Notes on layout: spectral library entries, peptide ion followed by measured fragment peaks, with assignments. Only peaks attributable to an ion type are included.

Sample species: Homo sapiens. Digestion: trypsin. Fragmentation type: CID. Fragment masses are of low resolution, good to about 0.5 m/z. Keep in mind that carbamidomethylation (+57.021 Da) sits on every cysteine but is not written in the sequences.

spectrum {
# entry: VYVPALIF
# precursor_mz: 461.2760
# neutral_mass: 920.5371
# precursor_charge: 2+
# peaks
166.00   210 <y1>
263.12   38 <b2>
279.13   115 <y2>
362.18   78 <b3>
452.38   76 <precursor-H2O²⁺>
560.38   172 <y5>
643.41   388 <b6>
756.51   1000 <b7>
}
Estimated confidence: secure, 99%